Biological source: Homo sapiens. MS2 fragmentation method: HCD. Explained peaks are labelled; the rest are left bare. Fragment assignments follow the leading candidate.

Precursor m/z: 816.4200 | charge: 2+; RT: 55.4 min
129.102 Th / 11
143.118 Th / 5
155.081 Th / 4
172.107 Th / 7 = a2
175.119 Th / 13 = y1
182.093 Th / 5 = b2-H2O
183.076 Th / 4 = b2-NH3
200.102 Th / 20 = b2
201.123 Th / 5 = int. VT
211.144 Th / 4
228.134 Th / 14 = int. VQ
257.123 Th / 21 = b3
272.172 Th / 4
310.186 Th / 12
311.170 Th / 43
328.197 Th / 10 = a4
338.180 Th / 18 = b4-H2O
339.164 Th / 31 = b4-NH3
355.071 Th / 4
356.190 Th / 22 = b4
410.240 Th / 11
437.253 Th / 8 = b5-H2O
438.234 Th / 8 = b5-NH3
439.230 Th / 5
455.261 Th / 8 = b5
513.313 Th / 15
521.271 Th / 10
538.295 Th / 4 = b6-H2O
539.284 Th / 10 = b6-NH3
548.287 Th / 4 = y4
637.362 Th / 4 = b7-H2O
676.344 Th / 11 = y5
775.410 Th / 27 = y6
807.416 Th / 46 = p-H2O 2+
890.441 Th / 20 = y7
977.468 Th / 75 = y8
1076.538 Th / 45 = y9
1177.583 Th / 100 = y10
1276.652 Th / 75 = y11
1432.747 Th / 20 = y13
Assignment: QAGVVTVSDVQELMR
Match confidence: 99%
Calculated mass: 1630.8349 Da
Error: -5.8 ppm
Explained intensity: 83%
Organism: Homo sapiens
Residues whose order the peaks leave open: Q1-A2, E12-M14